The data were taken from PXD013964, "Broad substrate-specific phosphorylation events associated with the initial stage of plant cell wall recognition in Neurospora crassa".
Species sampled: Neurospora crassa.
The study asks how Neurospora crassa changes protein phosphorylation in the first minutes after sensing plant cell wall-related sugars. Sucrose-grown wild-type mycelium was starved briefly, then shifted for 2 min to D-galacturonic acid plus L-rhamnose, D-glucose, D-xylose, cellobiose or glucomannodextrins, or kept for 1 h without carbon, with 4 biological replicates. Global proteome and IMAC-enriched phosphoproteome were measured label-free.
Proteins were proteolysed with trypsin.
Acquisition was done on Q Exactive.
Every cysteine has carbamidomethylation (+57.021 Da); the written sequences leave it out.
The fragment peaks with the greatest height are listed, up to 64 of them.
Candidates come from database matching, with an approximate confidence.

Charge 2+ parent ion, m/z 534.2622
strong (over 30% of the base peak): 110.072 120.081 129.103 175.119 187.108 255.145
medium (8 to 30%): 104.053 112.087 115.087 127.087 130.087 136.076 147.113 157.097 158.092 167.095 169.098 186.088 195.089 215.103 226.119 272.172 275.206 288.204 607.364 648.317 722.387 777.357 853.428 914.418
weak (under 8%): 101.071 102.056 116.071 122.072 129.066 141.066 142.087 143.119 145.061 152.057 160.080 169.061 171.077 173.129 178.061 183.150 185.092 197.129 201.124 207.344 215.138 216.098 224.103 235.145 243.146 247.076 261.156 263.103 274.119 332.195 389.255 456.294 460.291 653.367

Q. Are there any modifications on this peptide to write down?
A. The answer is no.

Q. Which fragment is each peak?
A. 187.108: a_2; 129.103: y_1-H2O; 120.081: F immonium; 104.053: M immonium; 147.113: y_1; 215.103: b_2; 130.087: y_1-NH3; 722.387: y_6; 853.428: y_7; 607.364: y_5; 275.206: y_2; 460.291: y_4; 389.255: y_3

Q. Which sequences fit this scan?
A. DVMDFANKK
Estimated confidence: 99%

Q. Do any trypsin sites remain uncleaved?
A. 1, after K8.